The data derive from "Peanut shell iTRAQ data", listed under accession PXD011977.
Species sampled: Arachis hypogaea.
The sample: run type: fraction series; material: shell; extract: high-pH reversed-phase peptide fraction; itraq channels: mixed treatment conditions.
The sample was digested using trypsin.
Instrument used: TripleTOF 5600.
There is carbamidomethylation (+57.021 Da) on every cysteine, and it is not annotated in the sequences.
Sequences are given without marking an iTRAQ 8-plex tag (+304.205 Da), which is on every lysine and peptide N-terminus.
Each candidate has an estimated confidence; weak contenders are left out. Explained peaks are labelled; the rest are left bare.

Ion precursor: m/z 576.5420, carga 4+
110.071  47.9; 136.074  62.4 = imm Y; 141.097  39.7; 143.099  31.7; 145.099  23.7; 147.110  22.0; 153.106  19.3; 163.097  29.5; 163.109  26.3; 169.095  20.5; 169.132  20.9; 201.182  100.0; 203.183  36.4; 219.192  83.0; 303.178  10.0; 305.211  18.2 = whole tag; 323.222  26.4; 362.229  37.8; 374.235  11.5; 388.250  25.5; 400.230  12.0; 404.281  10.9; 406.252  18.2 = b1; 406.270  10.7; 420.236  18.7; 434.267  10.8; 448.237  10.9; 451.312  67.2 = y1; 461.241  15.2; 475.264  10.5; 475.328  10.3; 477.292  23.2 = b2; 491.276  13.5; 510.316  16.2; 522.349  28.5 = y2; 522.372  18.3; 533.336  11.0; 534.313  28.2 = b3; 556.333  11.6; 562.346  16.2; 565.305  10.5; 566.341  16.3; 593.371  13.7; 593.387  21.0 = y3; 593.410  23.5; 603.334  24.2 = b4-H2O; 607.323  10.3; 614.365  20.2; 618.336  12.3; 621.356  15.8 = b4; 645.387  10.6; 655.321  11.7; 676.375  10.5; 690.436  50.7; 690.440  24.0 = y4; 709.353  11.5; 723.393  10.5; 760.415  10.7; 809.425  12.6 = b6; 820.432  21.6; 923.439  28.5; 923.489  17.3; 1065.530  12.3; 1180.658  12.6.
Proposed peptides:
  TAGSTSNYESDPVPAAK, probability 0.99
Formula: C85[13C]14H159N25[15N]2O35
Calculated mass: 2302.1902 Da
Mass error: -22.3 ppm
Matched intensity: 23%
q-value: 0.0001
Source protein: Btz domain-containing protein (Ahy_A07g037368, A0A445CIL1)
Position in protein: 299-315
Protein's organism: Arachis hypogaea
Measured neutral mass: 2302.139 Da
Residues the ladder does not order: T5-S6, N7-V13